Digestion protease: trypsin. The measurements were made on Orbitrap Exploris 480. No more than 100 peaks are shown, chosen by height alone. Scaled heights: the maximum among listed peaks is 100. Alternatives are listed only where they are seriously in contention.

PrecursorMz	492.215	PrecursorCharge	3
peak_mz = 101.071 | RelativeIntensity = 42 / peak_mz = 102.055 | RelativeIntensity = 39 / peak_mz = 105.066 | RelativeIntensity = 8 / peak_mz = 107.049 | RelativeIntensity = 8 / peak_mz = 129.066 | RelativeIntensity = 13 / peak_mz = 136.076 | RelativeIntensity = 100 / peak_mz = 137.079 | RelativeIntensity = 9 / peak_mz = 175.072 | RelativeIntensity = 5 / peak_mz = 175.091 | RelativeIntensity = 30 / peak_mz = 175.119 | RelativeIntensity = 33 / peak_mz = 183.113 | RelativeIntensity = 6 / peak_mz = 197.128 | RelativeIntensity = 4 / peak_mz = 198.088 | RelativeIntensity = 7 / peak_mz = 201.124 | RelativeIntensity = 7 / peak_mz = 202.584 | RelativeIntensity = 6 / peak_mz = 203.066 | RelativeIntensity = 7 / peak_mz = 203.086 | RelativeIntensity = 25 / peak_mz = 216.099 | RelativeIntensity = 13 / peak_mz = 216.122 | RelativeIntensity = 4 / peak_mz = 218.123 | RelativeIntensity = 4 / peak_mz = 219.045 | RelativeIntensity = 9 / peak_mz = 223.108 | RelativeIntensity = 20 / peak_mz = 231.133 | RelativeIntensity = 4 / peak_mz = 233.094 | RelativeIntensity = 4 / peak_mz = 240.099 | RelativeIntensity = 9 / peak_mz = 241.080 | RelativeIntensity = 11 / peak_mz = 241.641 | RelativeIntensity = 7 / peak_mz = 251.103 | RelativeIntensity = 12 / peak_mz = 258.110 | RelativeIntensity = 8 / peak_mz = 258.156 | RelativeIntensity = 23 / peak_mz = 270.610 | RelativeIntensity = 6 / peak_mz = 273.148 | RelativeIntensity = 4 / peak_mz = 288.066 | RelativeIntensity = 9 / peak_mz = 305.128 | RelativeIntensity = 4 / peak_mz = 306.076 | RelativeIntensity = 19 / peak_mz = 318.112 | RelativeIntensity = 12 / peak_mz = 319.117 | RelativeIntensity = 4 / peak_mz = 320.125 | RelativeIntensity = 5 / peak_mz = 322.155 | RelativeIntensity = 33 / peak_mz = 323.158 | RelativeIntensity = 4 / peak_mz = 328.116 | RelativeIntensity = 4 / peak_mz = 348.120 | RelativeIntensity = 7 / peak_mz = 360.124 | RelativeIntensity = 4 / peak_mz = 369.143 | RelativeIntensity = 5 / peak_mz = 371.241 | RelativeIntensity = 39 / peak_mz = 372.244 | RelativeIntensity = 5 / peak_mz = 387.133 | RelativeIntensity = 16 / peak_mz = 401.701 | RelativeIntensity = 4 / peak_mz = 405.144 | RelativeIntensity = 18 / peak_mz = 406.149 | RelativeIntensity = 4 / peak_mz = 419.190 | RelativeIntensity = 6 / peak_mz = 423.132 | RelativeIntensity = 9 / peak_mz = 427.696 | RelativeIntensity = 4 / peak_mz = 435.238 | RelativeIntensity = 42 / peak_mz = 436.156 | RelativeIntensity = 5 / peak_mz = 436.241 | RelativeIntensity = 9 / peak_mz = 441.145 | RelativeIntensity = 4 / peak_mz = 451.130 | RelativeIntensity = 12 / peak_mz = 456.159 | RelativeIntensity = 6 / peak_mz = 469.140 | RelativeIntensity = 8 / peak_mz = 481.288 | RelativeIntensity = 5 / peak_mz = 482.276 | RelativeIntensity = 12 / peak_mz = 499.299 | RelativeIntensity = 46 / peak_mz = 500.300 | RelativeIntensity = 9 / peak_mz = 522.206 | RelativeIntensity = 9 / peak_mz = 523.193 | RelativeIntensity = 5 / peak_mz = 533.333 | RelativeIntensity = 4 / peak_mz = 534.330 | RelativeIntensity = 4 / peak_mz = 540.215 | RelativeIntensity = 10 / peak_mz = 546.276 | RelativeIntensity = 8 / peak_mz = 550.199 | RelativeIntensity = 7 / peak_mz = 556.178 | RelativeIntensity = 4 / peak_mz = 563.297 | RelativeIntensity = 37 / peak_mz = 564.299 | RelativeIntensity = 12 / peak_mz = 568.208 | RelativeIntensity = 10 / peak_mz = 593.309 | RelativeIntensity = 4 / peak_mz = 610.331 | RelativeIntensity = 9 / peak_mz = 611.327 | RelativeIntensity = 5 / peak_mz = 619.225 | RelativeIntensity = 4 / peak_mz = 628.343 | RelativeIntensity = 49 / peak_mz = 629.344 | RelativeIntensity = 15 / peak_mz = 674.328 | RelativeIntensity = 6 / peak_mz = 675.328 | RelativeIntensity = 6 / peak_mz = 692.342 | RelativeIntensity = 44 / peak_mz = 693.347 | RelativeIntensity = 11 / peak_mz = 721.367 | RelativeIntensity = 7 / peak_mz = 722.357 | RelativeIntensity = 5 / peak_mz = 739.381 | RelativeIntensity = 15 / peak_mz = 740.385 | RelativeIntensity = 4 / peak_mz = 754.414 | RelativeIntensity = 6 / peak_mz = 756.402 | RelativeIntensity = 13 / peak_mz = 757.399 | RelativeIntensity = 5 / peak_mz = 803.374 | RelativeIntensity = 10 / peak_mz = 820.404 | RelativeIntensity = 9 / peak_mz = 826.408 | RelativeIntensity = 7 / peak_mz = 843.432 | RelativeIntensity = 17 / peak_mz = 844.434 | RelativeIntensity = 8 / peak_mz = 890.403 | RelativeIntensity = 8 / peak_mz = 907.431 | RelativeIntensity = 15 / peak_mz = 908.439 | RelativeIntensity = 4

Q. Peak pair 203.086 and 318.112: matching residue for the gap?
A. The gap is 115.026, which matches aspartate (D), residue mass 115.027.

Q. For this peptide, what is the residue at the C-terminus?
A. Residue: arginine (R).

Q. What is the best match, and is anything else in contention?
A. VCDSYSQEQIM(+15.99)R
Match confidence: 99%
Other contenders: none close

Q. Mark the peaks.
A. Imm-Q (101.071), Imm-E (102.055), Imm-Y (136.076), Imm-Y 13C (137.079), DS-CO internal (175.072), a2 (175.091), y1 (175.119), SQ-H2O internal (198.088), DS internal (203.066), b2 (203.086), SQ internal (216.099), y3 2+ (218.123), CD internal (219.045), SY-CO internal (223.108), SY-H2O internal (233.094), QE-H2O internal (240.099), SY internal (251.103), QE internal (258.110), y2-CH4SO (258.156), CDS-H2O internal (288.066), y2-NH3 (305.128), CDS internal (306.076), b3 (318.112), b3 13C (319.117), y2 (322.155), y2 13C (323.158), y3-CH4SO (371.241), y3-CH4SO 13C (372.244), b4-H2O (387.133), y6-H2O 2+ (401.701), b4 (405.144), b4 13C (406.149), y3 (435.238), y3 13C (436.241), CDSY internal (469.140), y4-CH4SO (499.299), y4-CH4SO 13C (500.300), a5 (540.215), y4-NH3 (546.276), b5-H2O (550.199), y4 (563.297), y4 13C (564.299), b5 (568.208), y5-CH4SO (628.343), y5-CH4SO 13C (629.344), y5-H2O (674.328), y5 (692.342), y5 13C (693.347), y6-CH4SO (756.402), y6-CH4SO 13C (757.399), y6-NH3 (803.374), y6 (820.404), y7-CH4SO (843.432), y7-CH4SO 13C (844.434), y7-NH3 (890.403), y7 (907.431), y7 13C (908.439)

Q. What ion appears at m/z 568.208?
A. The ion at m/z 568.208 is b5, corresponding to the first 5 residues (VCDSY), charge 1+.

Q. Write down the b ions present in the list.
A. b2, b3, b4 and b5.

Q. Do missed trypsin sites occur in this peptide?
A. None present.